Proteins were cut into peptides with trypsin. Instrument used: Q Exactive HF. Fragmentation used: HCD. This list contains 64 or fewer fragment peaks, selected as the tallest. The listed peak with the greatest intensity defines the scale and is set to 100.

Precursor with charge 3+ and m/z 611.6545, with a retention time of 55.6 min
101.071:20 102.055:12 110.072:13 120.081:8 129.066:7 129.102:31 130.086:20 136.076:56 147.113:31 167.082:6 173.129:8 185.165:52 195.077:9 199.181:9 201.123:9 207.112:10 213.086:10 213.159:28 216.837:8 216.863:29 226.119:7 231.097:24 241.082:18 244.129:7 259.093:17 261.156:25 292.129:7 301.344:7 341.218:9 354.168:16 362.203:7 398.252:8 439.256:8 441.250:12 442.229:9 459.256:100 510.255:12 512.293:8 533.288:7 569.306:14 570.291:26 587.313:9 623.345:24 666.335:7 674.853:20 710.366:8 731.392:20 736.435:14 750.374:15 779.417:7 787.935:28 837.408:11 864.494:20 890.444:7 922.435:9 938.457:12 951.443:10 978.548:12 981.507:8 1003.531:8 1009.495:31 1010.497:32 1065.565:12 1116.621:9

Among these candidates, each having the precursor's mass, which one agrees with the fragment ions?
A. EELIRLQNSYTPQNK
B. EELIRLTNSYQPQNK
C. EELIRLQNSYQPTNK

C fits best. Matched fragment ions of the b and y series: 10 for A, 6 for B and 12 for C.

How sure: secure
Labelled peaks:
- Q immonium, 101.071
- a1, 102.055
- y1-H2O, 129.102
- y1-NH3, 130.086
- Y immonium, 136.076
- y1, 147.113
- int. QP, 226.119
- a2, 231.097
- b2-H2O, 241.082
- y2-NH3, 244.129
- b2, 259.093
- y2, 261.156
- int. YQ, 292.129
- b3-H2O, 354.168
- y3, 362.203
- int. RLQ, 398.252
- y4-NH3, 442.229
- y4, 459.256
- int. RLQN, 512.293
- b9-H2O(2+), 533.288
- y5-H2O, 569.306
- y5-NH3, 570.291
- y5, 587.313
- b5-H2O, 623.345
- y11-NH3(2+), 666.335
- y11(2+), 674.853
- y12(2+), 731.392
- b6-H2O, 736.435
- y6, 750.374
- y13-NH3(2+), 779.417
- y13(2+), 787.935
- y7, 837.408
- b7-H2O, 864.494
- y8, 951.443
- b9-H2O, 1065.565